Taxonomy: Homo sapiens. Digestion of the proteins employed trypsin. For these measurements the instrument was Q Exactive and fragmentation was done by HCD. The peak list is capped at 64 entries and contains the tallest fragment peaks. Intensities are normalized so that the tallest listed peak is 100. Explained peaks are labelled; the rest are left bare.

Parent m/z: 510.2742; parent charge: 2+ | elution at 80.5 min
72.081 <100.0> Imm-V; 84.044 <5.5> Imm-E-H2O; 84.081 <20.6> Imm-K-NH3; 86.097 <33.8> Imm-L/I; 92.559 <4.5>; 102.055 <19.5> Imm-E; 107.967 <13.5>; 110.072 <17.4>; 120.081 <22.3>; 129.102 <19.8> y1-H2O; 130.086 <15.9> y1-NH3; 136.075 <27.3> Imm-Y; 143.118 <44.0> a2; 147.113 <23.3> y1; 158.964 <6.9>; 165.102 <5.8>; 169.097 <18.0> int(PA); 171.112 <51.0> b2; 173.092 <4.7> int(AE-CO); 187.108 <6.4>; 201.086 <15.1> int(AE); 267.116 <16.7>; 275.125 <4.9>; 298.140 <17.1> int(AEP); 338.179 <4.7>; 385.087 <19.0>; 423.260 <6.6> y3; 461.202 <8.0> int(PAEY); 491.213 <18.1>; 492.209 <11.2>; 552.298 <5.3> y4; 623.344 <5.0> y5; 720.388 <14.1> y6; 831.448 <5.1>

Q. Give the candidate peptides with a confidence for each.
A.
* VAEPAEYLK (0.99)

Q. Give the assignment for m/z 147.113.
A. The peak at m/z 147.113 is the ion y1, which here means the last residue (K), charge 1+.

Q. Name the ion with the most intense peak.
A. For m/z 72.081, the assignment is Imm-V: the immonium ion of valine.

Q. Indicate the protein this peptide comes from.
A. Zinc finger protein 516 (ZNF516, Q92618), residues 427 to 435.

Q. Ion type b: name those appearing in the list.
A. b2.